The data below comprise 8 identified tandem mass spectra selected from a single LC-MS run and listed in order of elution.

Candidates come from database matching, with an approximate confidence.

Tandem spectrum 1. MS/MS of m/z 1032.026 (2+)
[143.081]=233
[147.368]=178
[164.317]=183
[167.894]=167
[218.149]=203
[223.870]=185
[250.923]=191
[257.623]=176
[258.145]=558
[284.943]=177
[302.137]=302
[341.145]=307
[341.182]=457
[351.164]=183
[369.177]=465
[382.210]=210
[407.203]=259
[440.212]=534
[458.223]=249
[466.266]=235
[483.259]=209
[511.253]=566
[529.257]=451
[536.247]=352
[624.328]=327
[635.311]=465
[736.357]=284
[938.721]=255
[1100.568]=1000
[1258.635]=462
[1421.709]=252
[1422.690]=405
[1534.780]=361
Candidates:
  AAETGVLYGTPTAHEVTFAK | 0.90
Matched intensity: 53%; Backbone bonds with an ion: 7 of 19; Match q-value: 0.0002; Organism: Priestia megaterium; Measured neutral mass: 2062.037 Da
Fragment assignments: y2 = 218.149 | y4 = 466.266 | y10 = 1100.568 | y12 = 1258.635 | y13 = 1421.709 | y14 = 1534.780 | b2 = 143.081 | b6 = 529.257 | b6-H2O = 511.253 | b7-H2O = 624.328 | int(TGV) = 258.145 | int(PTAH) = 407.203 | int(PTAHE) = 536.247 | int(PTAHEV) = 635.311

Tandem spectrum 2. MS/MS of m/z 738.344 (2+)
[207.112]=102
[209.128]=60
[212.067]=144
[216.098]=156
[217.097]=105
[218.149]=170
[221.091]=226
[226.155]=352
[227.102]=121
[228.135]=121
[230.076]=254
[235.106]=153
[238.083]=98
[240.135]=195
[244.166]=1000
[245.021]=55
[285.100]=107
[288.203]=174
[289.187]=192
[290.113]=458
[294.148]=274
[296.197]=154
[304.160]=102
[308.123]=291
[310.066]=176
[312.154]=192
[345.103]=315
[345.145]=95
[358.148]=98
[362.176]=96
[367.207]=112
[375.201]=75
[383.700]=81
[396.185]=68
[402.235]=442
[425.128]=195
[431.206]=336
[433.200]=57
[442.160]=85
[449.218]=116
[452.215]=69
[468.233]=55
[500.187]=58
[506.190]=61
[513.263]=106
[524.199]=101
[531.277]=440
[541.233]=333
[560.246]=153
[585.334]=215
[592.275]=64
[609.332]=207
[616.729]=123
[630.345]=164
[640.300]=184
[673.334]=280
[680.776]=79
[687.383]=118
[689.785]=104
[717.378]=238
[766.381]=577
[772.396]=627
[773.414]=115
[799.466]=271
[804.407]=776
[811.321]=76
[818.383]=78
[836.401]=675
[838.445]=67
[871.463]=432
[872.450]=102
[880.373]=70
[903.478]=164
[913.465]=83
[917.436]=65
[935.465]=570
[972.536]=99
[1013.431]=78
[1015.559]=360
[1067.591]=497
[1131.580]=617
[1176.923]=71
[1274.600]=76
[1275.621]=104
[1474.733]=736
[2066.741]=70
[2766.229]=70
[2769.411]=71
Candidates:
  DNDPVVYLEHM[Oxidation]K | 0.99
Matched intensity: 37%; Backbone bonds with an ion: 9 of 11; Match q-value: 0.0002; Organism: Priestia megaterium; Measured neutral mass: 1474.673 Da
Fragment assignments: y2 = 294.148 | y3 = 431.206 | y4 = 560.246 | y5 = 673.334 | y6 = 836.401 | y7 = 935.465 | y7^2 = 468.233 | y9 = 1131.580 | b2 = 230.076 | b3 = 345.103 | b4 = 442.160 | b5 = 541.233 | b6 = 640.300 | y3-CH4SO = 367.207 | y5-CH4SO = 609.332 | y6-CH4SO = 772.396 | y6-H2O = 818.383 | y7-CH4SO = 871.463 | y9-CH4SO = 1067.591 | b2-H2O = 212.067 | b4-NH3 = 425.128 | b5-NH3 = 524.199 | int(PVV) = 296.197 | int(DPV) = 312.154

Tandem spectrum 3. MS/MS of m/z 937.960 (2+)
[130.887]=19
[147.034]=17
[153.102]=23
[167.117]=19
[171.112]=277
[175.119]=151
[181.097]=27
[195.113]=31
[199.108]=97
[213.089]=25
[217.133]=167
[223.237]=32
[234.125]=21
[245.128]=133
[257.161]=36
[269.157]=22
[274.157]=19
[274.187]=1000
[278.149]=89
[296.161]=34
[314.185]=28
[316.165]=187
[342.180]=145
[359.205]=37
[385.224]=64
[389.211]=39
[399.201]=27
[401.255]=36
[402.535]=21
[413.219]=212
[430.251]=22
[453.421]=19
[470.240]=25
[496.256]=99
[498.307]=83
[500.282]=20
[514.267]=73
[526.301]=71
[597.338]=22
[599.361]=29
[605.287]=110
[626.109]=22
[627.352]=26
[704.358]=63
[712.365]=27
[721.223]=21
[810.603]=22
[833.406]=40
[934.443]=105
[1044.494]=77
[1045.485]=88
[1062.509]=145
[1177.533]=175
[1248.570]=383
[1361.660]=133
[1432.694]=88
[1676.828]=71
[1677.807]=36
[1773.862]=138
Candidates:
  TPPFAIADQTEVSEDVR | 0.99
Matched intensity: 86%; Backbone bonds with an ion: 15 of 16; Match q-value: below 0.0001; Organism: Priestia megaterium; Measured neutral mass: 1873.905 Da
Fragment assignments: y1 = 175.119 | y2 = 274.187 | y3 = 389.211 | y5 = 605.287 | y6 = 704.358 | y7 = 833.406 | y8 = 934.443 | y9 = 1062.509 | y10 = 1177.533 | y11 = 1248.570 | y12 = 1361.660 | y13 = 1432.694 | y15 = 1676.828 | y16 = 1773.862 | b2 = 199.108 | b3 = 296.161 | b5 = 514.267 | b6 = 627.352 | y2-NH3 = 257.161 | y9-H2O = 1044.494 | y9-NH3 = 1045.485 | b2-H2O = 181.097 | b3-H2O = 278.149 | b5-H2O = 496.256 | a2 = 171.112 | int(PP-CO) = 167.117 | int(PP) = 195.113 | int(PF-CO) = 217.133 | int(PF) = 245.128 | int(PFA) = 316.165 | int(PPF) = 342.180 | int(PPFA) = 413.219 | int(PPFAI) = 526.301 | int(PPFAIA) = 597.338

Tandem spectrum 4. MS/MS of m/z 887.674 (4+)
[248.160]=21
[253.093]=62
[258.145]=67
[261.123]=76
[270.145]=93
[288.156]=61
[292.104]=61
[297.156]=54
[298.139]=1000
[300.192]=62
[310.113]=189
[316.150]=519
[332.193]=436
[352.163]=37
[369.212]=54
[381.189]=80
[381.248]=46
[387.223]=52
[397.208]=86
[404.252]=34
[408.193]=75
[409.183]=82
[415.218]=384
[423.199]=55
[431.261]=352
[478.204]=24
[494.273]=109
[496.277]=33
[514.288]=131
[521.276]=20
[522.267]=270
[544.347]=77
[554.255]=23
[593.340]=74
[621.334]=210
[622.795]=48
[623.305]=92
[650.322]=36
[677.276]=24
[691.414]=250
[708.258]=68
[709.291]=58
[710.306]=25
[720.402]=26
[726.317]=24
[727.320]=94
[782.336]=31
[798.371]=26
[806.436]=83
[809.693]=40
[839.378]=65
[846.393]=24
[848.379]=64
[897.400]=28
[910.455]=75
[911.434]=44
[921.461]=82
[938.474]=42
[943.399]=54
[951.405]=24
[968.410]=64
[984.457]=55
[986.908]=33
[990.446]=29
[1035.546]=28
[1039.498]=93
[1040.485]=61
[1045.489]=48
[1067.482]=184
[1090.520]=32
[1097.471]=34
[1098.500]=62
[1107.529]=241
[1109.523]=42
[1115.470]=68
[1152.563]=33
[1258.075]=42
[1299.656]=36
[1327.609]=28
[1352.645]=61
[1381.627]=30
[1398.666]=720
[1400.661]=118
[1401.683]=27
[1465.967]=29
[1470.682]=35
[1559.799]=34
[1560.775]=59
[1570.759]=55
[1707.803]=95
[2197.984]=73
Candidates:
  DSLVVLGDHVTTDAGTGCVHTAPGHGEDDFIVGQK | 0.90
Matched intensity: 62%; Backbone bonds with an ion: 16 of 34; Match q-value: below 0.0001; Measured neutral mass: 3546.667 Da
Fragment assignments: y3 = 332.193 | y4 = 431.261 | y5 = 544.347 | y6 = 691.414 | y7 = 806.436 | y8 = 921.461 | y10 = 1107.529 | y11^2 = 622.795 | y13 = 1398.666 | y15 = 1570.759 | y16 = 1707.803 | y22^2 = 1098.500 | b3 = 316.150 | b4 = 415.218 | b5 = 514.288 | b10 = 1035.546 | b24^2 = 1152.563 | y2-NH3 = 258.145 | y13-NH3 = 1381.627 | b3-H2O = 298.139 | b4-H2O = 397.208 | b5-H2O = 496.277 | a3 = 288.156 | a4 = 387.223 | int(DH) = 253.093 | int(TAP) = 270.145 | int(SLV) = 300.192 | int(GDH) = 310.113 | int(DHV) = 352.163 | int(GDHV) = 409.183 | int(LGDH) = 423.199 | int(PGHGE) = 478.204

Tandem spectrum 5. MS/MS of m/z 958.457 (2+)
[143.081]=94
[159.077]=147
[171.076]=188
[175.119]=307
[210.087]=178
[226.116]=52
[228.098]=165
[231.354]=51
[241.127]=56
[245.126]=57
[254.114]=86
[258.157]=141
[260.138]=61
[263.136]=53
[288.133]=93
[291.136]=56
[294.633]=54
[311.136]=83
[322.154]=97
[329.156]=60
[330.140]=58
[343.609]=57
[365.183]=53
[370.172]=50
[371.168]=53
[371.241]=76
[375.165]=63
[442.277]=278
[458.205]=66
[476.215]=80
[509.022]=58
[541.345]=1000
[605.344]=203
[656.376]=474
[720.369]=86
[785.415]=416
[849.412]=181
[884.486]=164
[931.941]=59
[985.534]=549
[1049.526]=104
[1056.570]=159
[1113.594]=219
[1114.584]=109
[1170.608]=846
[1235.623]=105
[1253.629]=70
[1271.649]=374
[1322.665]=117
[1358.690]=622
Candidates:
  TSTGFSTGGATVEDVALM[Oxidation]R | 0.90
Matched intensity: 74%; Backbone bonds with an ion: 6 of 18; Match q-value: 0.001; Organism: Priestia megaterium; Measured neutral mass: 1914.899 Da
Fragment assignments: y1 = 175.119 | y2 = 322.154 | y5 = 605.344 | y6 = 720.369 | y7 = 849.412 | y9 = 1049.526 | y2-CH4SO = 258.157 | y3-CH4SO = 371.241 | y4-CH4SO = 442.277 | y5-CH4SO = 541.345 | y6-CH4SO = 656.376 | y7-CH4SO = 785.415 | y8-CH4SO = 884.486 | y9-CH4SO = 985.534 | y10-CH4SO = 1056.570 | y11-CH4SO = 1113.594 | y12-CH4SO = 1170.608 | y13-CH4SO = 1271.649 | y14-CH4SO = 1358.690 | b2-H2O = 171.076 | b5-H2O = 476.215

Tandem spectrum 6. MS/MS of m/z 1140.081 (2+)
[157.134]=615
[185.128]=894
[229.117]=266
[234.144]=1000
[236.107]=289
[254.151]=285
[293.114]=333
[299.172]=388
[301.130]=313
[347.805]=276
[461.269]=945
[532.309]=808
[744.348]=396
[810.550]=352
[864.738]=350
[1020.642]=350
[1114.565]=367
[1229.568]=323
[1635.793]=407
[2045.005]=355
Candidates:
  AIVEATTHYQDYELIANLSK | 0.90
Matched intensity: 67%; Backbone bonds with an ion: 6 of 19; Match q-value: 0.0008; Organism: Priestia megaterium; Measured neutral mass: 2278.147 Da
Fragment assignments: y2 = 234.144 | y4 = 461.269 | y5 = 532.309 | b2 = 185.128 | b10 = 1114.565 | b11 = 1229.568 | a2 = 157.134 | int(VE) = 229.117 | int(YE) = 293.114 | int(IAN) = 299.172 | int(HY) = 301.130

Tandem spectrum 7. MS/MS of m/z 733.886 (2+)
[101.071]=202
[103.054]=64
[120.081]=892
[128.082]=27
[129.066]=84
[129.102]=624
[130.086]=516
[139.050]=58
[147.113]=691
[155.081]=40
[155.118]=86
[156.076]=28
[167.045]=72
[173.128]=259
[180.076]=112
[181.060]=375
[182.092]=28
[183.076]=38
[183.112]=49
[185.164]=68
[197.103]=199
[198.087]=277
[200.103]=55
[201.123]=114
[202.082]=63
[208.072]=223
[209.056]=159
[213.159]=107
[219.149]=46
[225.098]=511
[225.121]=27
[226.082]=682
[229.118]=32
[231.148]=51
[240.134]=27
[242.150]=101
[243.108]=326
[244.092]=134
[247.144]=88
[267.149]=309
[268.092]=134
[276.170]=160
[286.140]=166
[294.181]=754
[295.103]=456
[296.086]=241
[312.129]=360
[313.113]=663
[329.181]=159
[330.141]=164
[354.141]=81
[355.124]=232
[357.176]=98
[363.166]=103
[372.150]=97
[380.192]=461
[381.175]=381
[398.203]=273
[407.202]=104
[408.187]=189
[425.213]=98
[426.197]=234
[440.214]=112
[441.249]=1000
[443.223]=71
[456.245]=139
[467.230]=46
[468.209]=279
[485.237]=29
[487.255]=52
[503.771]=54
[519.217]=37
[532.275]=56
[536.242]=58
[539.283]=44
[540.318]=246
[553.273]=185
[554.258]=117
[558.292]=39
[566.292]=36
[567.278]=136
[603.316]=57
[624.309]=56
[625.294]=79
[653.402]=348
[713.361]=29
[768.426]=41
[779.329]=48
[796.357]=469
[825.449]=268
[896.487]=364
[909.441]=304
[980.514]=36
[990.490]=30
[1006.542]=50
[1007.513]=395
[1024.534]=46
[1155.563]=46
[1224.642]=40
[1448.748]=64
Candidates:
  QNSLQAGDLVFFK | 0.99
Matched intensity: 67%; Backbone bonds with an ion: 11 of 12; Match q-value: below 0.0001; Organism: Priestia megaterium; Measured neutral mass: 1465.757 Da
Fragment assignments: y1 = 147.113 | y2 = 294.181 | y3 = 441.249 | y4 = 540.318 | y5 = 653.402 | y6 = 768.426 | y7 = 825.449 | y8 = 896.487 | b2 = 243.108 | b3 = 330.141 | b4 = 443.223 | y1-H2O = 129.102 | y1-NH3 = 130.086 | y2-H2O = 276.170 | y9-H2O = 1006.542 | y9-NH3 = 1007.513 | y9-H2O^2 = 503.771 | b2-H2O = 225.098 | b2-NH3 = 226.082 | b3-H2O = 312.129 | b3-NH3 = 313.113 | b4-H2O = 425.213 | b4-NH3 = 426.197 | b5-H2O = 553.273 | b5-NH3 = 554.258 | b6-H2O = 624.309 | b6-NH3 = 625.294 | b8-H2O = 796.357 | b9-H2O = 909.441 | a1 = 101.071 | int(AG) = 129.066 | int(SL-CO) = 173.128 | int(SL-H2O) = 183.112 | int(LV-CO) = 185.164 | int(QA) = 200.103 | int(SL) = 201.123 | int(NS) = 202.082 | int(LV) = 213.159 | int(VF-CO) = 219.149 | int(DL) = 229.118 | int(LQ) = 242.150 | int(AGD) = 244.092 | int(VF) = 247.144 | int(GDL) = 286.140 | int(SLQ) = 329.181 | int(AGDL) = 357.176 | int(QAGD) = 372.150 | immonium F = 120.081

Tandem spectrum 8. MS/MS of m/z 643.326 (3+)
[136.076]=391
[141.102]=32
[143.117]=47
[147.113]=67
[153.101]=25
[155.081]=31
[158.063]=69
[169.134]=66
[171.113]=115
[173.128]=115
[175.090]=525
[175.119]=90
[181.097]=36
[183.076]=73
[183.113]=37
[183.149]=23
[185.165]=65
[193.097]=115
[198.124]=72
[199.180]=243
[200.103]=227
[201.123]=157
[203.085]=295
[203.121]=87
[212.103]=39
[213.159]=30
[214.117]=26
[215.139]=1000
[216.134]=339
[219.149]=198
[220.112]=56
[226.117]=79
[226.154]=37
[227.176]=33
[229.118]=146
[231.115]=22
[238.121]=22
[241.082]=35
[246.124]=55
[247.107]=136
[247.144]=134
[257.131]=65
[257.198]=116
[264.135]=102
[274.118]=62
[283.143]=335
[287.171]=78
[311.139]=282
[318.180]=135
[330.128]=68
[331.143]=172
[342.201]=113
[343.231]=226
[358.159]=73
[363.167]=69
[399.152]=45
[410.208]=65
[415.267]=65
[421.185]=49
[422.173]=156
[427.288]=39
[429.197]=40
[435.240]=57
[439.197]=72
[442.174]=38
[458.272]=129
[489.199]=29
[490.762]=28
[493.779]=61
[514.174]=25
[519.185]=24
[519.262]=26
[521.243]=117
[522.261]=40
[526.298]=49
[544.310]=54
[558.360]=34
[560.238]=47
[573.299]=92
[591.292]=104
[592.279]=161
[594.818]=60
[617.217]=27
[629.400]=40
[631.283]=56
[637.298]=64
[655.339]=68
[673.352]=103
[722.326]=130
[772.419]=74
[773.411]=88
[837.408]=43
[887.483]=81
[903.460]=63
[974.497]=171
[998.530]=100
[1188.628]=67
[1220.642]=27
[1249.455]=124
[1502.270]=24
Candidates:
  MAQYFVAMVEEASKKPV | 0.99
Matched intensity: 37%; Backbone bonds with an ion: 9 of 16; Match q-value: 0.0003; Organism: Priestia megaterium; Measured neutral mass: 1926.956 Da
Fragment assignments: y2 = 215.139 | y3 = 343.231 | y5 = 558.360 | y6 = 629.400 | y8 = 887.483 | y9^2 = 493.779 | y11 = 1188.628 | y11^2 = 594.818 | b2 = 203.085 | b3 = 331.143 | y8-H2O^2 = 435.240 | b6-H2O = 722.326 | a2 = 175.090 | int(ASK) = 287.171 | int(FVA) = 318.180 | int(EEA) = 330.128 | int(VEE) = 358.159 | int(AQY) = 363.167 | int(YFV) = 410.208 | int(ASKK) = 415.267 | int(VEEA) = 429.197 | int(QYF) = 439.197 | int(MVEE) = 489.199 | immonium Y = 136.076

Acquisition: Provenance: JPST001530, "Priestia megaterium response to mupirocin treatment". Sample from Priestia megaterium NBRC 15308 = ATCC 14581. The study examines the expression of two isoleucyl-tRNA synthetase genes (ileS1, constitutive; ileS2, stress-induced and conferring mupirocin resistance) in Priestia megaterium. Cells were grown under control conditions and with mupirocin, and their proteomes were analysed. Protease: trypsin. Recorded on Q Exactive.